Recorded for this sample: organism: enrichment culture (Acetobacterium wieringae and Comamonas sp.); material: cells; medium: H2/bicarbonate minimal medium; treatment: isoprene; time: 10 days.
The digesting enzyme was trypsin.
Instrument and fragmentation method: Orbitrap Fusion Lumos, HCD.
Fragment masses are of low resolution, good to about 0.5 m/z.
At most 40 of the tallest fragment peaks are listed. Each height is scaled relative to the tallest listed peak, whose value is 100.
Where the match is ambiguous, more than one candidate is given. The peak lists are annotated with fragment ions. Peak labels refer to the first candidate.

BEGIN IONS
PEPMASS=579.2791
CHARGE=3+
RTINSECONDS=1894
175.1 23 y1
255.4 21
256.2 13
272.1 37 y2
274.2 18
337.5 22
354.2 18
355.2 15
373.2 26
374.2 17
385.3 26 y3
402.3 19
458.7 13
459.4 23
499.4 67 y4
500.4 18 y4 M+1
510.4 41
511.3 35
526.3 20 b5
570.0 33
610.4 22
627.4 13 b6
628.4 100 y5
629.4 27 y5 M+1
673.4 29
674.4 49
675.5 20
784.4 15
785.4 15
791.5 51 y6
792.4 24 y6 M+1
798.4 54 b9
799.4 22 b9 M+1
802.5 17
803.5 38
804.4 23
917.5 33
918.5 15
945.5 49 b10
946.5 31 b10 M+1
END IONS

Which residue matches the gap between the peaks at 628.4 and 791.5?
Observed difference: 163.1. Matching residue: tyrosine (Y). Residue mass: 163.1.

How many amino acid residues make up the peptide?
It contains 16 residues.

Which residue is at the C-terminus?
The residue is arginine (R).

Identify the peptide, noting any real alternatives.
GMSHITGGGFYENIPR (0.99)

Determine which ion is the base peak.
The ion y5 accounts for m/z 628.4: the last 5 residues (ENIPR), charge 1+.